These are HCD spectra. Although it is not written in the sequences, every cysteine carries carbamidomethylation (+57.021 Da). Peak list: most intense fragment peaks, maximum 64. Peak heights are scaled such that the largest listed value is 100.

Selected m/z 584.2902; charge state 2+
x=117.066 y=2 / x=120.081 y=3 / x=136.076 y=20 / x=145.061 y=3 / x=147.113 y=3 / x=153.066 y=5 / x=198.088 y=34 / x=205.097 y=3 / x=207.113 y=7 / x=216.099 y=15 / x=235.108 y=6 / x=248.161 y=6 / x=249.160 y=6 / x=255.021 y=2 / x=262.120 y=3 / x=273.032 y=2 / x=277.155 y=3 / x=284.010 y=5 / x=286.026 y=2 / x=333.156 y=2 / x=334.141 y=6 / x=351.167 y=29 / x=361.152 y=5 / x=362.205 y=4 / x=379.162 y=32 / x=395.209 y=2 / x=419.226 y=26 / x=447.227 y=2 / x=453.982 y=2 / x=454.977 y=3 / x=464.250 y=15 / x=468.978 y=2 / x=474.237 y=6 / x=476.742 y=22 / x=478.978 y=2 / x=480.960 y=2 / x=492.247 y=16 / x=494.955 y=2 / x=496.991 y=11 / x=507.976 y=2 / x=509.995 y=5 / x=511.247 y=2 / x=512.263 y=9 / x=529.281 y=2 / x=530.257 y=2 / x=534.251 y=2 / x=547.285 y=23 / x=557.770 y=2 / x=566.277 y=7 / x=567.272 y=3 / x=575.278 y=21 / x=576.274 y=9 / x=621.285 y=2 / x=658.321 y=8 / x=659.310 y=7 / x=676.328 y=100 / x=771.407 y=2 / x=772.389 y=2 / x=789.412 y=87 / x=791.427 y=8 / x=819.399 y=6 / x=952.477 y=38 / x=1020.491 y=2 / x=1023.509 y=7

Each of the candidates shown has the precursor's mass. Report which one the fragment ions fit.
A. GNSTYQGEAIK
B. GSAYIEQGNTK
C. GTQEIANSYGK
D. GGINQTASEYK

B, which is GSAYIEQGNTK. The number of matched b and y ions is 1 for A, 17 for B, 1 for C and 1 for D.

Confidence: high, 90%
Ion assignments: y_1+ at 147.11; y_2+ at 248.16; y_3+ at 362.21; y_4+ at 419.23; y_5+ at 547.29; y_6+ at 676.33; y_7+ at 789.41; y_7++ at 395.21; y_8+ at 952.48; y_8++ at 476.74; y_9+ at 1023.51; y_9++ at 512.26; b_2+ at 145.06; b_3+ at 216.10; b_4+ at 379.16; b_5+ at 492.25; b_6+ at 621.29; y_5-NH3+ at 530.26; y_6-H2O+ at 658.32; y_7-H2O+ at 771.41; y_7-NH3+ at 772.39; b_3-H2O+ at 198.09; b_4-H2O+ at 361.15; b_5-H2O+ at 474.24; a_2+ at 117.07; a_4+ at 351.17; a_5+ at 464.25; prec-H2O++ at 575.28; internal AY-CO at 207.11; internal AY at 235.11; internal YI-CO at 249.16; internal YI at 277.16; imm(Y) at 136.08